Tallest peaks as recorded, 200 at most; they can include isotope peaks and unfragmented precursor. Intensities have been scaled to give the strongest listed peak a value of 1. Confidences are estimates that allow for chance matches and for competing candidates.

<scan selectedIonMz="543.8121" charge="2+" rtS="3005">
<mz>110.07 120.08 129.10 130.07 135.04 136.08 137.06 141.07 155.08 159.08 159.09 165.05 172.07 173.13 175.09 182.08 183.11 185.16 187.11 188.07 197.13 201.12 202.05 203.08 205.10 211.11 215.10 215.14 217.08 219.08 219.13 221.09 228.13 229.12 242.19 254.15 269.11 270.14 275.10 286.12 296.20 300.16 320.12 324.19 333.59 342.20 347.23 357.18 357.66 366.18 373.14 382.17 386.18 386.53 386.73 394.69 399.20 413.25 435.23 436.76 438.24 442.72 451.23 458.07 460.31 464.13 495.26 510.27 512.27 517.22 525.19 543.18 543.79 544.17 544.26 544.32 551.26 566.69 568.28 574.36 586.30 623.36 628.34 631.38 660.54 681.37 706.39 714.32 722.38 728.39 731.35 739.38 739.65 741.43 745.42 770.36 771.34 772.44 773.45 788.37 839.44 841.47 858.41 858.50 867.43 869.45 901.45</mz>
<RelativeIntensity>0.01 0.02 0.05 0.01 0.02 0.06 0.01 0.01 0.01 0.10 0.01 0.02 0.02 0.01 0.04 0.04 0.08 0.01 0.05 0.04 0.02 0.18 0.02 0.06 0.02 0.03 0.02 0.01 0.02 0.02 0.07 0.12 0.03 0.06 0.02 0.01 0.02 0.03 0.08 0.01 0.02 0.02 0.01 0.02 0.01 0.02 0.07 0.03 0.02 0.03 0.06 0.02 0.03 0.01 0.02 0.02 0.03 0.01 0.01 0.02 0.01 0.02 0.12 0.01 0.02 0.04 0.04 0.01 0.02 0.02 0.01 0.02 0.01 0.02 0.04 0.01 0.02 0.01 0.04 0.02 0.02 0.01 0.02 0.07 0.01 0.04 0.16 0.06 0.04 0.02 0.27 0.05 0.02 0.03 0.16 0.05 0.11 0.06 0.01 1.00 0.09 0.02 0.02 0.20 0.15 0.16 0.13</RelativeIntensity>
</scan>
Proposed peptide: EVINGNIKTV
Estimated confidence: 99%
Also possible: none
Elemental formula: C47H83N13O16; Mass error: +1.4 ppm; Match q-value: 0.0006; Protein: Eukaryotic translation initiation factor 3 subunit G (EIF3G, O75821)
Ions assigned:
- 219.13: y2
- 347.23: y3
- 460.31: y4
- 574.36: y5
- 631.38: y6
- 745.42: y7
- 858.50: y8
- 229.12: b2
- 342.20: b3
- 728.39: y7-NH3
- 841.47: y8-NH3
- 211.11: b2-H2O
- 324.19: b3-H2O
- 438.24: b4-H2O
- 495.26: b5-H2O
- 722.38: b7-H2O
- 201.12: a2

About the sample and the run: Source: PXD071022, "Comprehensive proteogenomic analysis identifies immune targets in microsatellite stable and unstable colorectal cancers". Sample species: Homo sapiens. Experimental condition: material: primary tumor tissue (large intestine); clinical group: colorectal adenocarcinoma; extract: HLA class I peptides (W6/32 immunoprecipitation). Take into account that no protease digestion was applied to these peptides. The spectra were recorded on Orbitrap Ascend.